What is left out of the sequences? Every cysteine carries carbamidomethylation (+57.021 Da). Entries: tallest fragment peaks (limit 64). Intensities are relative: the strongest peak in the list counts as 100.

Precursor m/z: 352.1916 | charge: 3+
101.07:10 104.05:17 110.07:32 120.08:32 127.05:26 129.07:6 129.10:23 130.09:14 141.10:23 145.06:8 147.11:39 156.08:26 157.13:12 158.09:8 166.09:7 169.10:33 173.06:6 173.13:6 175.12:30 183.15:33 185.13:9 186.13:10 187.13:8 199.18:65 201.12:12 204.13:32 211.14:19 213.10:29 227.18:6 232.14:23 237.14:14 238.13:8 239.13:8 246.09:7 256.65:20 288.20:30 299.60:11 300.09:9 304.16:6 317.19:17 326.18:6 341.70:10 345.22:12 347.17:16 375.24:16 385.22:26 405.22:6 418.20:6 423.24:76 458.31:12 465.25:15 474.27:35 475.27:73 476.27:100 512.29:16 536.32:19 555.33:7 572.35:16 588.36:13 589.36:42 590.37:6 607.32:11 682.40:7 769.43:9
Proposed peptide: GDLSGLHSLR - fairly confident
Modified residues: none
Molecular formula: C44H75N15O15
Monoisotopic mass: 1053.5567 Da
Precursor mass error: -3.5 ppm
Share of listed intensity explained: 17%
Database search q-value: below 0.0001
Protein's organism: Homo sapiens
Ions assigned: 175.12 is y1, 288.20 is y2, 375.24 is y3, 512.29 is y4, 256.65 is y4^2+, 682.40 is y6, 341.70 is y6^2+, 769.43 is y7, 385.22 is y7^2+, 173.06 is b2, 158.09 is y1-17, 145.06 is a2, 110.07 is imm(H)

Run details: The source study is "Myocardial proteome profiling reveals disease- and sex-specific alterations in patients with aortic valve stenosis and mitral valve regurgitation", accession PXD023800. Sample: Homo sapiens. Sample conditions: run type: pooled QC; method: Q Exactive HF-X, label-free data-dependent acquisition, unfractionated. The proteins had been digested by trypsin. Fragmentation used: HCD.